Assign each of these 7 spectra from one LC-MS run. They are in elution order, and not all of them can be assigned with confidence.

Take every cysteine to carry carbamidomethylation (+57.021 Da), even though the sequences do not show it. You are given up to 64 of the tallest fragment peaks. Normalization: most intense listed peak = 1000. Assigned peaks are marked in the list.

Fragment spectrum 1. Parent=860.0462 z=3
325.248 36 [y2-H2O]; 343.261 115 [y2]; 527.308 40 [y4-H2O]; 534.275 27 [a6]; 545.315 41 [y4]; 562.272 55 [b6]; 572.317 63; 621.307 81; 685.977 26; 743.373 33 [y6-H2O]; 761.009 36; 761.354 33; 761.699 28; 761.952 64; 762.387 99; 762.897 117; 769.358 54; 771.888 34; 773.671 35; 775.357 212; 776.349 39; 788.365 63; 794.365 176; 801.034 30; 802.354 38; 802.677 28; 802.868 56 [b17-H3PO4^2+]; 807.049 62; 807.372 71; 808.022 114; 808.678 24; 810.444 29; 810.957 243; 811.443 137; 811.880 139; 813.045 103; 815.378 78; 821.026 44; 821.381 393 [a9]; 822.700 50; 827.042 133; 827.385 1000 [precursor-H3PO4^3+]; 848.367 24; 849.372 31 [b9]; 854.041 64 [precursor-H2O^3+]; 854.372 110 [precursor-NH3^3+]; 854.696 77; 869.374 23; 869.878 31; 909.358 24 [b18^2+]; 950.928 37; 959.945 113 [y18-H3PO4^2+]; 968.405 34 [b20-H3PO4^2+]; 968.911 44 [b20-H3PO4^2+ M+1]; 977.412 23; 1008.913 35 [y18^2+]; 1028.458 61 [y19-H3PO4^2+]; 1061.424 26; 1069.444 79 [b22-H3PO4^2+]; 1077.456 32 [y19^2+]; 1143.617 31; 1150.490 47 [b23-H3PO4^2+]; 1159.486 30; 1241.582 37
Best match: VGPGNHGTEGSGGER(+6)HS(ph)DTDSDR(+6)R(+6) (25%); VGPGNHGTEGS(ph)GGER(+6)HSDTDSDR(+6)R(+6) (25%); VGPGNHGTEGSGGER(+6)HSDTDS(ph)DR(+6)R(+6) (15%); VGPGNHGTEGSGGER(+6)HSDT(ph)DSDR(+6)R(+6) (15%)
Localization is not certain.

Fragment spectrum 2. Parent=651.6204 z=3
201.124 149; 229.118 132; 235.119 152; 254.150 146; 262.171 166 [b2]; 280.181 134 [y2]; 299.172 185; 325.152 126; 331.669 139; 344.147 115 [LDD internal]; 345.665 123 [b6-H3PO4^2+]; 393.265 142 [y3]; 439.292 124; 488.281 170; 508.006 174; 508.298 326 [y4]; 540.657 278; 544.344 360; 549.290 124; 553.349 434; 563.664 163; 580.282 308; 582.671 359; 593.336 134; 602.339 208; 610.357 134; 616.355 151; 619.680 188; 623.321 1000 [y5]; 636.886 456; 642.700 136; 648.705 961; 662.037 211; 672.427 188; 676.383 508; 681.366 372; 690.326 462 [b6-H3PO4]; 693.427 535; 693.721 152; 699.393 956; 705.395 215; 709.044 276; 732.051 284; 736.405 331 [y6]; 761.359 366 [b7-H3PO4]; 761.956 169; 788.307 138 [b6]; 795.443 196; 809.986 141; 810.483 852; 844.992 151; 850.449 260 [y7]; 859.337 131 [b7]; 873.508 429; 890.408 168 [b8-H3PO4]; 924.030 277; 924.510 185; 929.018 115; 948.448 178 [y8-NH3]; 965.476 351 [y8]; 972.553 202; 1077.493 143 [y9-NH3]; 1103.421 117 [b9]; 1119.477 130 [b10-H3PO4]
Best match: K(+4)ET(ph)ESEAEDNLDDLEK(+4) (55%); K(+4)ETES(ph)EAEDNLDDLEK(+4) (40%)
Localization is not certain.

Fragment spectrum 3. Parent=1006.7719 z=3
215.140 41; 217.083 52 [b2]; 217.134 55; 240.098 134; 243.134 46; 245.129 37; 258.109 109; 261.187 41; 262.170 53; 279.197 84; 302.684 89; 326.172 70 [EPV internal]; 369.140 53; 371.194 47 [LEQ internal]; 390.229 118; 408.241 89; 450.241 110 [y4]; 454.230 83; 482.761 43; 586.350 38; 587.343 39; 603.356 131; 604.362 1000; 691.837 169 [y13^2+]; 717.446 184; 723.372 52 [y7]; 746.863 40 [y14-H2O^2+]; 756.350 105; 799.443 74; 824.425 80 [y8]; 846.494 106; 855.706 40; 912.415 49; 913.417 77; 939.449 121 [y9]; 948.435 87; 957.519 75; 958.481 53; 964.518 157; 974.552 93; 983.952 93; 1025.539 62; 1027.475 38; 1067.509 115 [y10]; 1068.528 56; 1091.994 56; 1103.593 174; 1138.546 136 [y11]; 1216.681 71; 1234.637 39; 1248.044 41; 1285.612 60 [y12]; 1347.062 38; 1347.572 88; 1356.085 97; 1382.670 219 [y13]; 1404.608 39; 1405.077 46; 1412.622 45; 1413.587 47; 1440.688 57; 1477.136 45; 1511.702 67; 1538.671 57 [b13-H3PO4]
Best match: SEPVK(+4)EES(ph)S(ph)ELEQPFAQDTSSVGPDR(+6) (55%); S(ph)EPVK(+4)EESS(ph)ELEQPFAQDTSSVGPDR(+6) (15%); S(ph)EPVK(+4)EES(ph)SELEQPFAQDTSSVGPDR(+6) (15%)
Localization is not certain.

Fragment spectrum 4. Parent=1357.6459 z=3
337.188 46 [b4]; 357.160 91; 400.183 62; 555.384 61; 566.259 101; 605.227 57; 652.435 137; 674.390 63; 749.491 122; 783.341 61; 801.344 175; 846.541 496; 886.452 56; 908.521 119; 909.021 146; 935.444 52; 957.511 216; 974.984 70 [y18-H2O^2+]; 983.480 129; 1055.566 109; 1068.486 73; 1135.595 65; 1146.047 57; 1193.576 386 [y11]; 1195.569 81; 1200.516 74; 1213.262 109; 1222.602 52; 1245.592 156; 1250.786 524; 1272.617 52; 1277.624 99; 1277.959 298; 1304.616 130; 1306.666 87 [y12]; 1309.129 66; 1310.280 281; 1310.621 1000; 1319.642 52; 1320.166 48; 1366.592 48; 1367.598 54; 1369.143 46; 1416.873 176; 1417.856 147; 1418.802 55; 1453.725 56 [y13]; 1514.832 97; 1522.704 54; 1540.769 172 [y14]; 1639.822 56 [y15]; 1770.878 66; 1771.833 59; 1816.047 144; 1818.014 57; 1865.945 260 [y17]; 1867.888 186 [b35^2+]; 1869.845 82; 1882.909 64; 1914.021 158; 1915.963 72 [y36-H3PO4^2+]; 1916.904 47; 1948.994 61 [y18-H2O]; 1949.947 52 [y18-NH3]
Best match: AAPPPPALT(ph)PDSQTVDSSCK(+4)TPEVSFLPEEATEEAGVR(+6) (25%); AAPPPPALTPDSQTVDSSCK(+4)T(ph)PEVSFLPEEATEEAGVR(+6) (20%)
Localization is not certain.

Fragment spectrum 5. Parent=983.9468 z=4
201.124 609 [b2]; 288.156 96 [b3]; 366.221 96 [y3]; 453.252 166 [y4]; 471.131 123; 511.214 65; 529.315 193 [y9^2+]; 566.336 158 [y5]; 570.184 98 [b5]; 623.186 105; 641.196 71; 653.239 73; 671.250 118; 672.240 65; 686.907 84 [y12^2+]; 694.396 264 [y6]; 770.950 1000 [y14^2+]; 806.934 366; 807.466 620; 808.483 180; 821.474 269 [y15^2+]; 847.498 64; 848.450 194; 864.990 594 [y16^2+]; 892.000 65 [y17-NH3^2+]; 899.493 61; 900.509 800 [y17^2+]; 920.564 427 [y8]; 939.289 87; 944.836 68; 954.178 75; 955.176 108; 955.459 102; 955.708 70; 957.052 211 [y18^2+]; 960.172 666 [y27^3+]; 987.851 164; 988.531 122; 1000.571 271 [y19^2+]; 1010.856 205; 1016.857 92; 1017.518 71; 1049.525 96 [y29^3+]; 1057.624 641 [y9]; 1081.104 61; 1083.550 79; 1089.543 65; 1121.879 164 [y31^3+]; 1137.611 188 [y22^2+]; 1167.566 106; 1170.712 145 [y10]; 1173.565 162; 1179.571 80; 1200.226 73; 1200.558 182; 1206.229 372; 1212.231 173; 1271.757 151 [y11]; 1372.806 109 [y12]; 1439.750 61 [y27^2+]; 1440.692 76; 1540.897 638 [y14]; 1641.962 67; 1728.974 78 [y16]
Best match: TVSS(ph)DGCST(ph)PSR(+6)EEGGCSLASTPATTLHLLQLSGQR(+6) (45%); TVSS(ph)DGCS(ph)TPSR(+6)EEGGCSLASTPATTLHLLQLSGQR(+6) (20%); TVSSDGCS(ph)T(ph)PSR(+6)EEGGCSLASTPATTLHLLQLSGQR(+6) (15%)
Localization is not certain.

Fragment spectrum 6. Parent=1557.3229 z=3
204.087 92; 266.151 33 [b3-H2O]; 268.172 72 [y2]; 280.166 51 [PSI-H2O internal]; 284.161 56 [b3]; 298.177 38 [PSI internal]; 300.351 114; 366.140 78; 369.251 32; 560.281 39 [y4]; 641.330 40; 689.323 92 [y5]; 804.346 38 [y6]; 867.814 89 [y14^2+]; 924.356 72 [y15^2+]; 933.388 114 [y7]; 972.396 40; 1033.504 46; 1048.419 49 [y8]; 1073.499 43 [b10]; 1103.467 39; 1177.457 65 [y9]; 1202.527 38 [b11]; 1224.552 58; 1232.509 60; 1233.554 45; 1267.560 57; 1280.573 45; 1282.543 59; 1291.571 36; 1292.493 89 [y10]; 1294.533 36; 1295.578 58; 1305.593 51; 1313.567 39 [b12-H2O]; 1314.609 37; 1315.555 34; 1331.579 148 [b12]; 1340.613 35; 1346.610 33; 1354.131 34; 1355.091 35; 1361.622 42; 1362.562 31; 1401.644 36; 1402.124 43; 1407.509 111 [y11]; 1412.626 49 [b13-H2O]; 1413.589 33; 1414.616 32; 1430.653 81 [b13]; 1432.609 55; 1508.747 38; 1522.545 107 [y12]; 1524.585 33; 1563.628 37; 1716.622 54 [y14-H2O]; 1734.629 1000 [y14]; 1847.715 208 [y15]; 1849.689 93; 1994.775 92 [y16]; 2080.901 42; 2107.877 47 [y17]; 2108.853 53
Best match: VPSISTETEEEEVK(+4)EEETETS(ph)DLFLPDDDDEDEDEYESR(+6) (40%); VPSISTETEEEEVK(+4)EEET(ph)ETSDLFLPDDDDEDEDEYESR(+6) (25%); VPSISTETEEEEVK(+4)EEETET(ph)SDLFLPDDDDEDEDEYESR(+6) (25%)
Localization is not certain.

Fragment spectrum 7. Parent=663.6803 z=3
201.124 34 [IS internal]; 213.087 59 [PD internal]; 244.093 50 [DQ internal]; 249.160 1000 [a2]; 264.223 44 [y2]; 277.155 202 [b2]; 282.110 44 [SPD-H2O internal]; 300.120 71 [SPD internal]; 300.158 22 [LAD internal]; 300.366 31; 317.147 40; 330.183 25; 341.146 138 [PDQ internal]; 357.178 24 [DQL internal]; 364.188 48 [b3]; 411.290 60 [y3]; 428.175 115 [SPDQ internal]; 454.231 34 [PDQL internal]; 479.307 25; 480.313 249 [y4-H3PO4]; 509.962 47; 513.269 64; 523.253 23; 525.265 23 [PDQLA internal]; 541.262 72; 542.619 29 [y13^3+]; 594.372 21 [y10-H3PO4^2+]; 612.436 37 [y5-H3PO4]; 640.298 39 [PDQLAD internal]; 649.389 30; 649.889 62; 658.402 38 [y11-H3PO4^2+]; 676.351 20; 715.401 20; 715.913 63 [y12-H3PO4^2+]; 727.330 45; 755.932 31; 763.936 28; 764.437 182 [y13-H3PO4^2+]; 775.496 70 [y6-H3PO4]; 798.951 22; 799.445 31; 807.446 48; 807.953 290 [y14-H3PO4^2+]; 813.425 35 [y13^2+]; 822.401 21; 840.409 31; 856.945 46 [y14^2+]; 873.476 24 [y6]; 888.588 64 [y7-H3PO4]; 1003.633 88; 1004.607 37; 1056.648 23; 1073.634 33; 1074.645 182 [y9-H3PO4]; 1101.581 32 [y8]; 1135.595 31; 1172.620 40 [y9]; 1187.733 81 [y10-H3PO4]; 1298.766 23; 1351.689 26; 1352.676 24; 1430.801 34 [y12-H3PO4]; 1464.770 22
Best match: YISPDQLADLYK(+4)S(ph)FIK(+4) (99%)

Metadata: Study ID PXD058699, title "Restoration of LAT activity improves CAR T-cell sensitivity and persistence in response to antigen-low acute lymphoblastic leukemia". The sample was sourced from Homo sapiens. Sample details: strain: Jurkat (CD22BBz CAR clone) co-incubated with NALM6; material: cells; time: 15 min co-incubation; extract: phosphopeptides (TiO2 and Fe-NTA enrichment); fraction: high pH fraction 11. Peptides were produced with trypsin as the protease. Measured on Q Exactive HF-X (HCD).